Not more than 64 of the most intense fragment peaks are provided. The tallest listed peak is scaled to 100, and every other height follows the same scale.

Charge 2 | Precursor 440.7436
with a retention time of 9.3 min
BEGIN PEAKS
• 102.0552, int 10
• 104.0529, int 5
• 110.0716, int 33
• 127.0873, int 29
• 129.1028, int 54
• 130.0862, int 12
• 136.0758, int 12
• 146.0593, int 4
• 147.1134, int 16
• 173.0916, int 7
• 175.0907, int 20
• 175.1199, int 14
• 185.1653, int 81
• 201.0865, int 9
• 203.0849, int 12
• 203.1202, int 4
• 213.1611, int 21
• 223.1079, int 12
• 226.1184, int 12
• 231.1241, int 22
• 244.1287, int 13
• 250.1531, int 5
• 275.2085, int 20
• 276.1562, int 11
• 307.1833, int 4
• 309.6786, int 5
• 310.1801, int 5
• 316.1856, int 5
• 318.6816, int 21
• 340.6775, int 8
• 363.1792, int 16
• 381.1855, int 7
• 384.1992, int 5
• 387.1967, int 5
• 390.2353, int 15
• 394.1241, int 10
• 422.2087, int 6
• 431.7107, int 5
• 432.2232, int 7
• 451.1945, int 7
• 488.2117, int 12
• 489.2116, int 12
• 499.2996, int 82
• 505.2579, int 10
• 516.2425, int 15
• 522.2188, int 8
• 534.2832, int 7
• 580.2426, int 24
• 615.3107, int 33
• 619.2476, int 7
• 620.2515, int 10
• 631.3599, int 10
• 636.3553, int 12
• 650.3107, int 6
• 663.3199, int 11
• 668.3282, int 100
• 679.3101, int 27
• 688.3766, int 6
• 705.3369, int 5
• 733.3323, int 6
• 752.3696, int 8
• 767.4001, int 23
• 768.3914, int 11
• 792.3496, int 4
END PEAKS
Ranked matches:
1. LVYDDKK - firm, 99%
Precursor error: +2.8 ppm
Bonds covered: 6 of 6
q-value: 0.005
Precursor neutral mass: 879.473 Da
Order taken from the database: none
Ions assigned: 147.1134 y1+, 275.2085 y2+, 390.2353 y3+, 505.2579 y4+, 668.3282 y5+, 767.4001 y6+, 384.1992 y6++, 213.1611 b2+, 129.1028 y1-H2O+, 130.0862 y1-NH3+, 244.1287 y4-H2O++, 650.3107 y5-H2O+, 185.1653 a2+, 432.2232 precursor-NH3++, 394.1241 internal YDD, 522.2188 internal YDDK, 136.0758 imm. Y

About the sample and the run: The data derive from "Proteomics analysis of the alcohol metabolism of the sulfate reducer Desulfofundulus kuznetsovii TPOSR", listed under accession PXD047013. Origin (species): Desulfofundulus sp. TPOSR. The sample: strain: TPOSR (DSM 110707); genome: GCF_011393055.1; material: cells; treatment: lactate (20 mM) as electron donor; time: mid-exponential phase. Digestion enzyme: trypsin. Mass spectrometer Orbitrap Exploris 480, fragmentation HCD.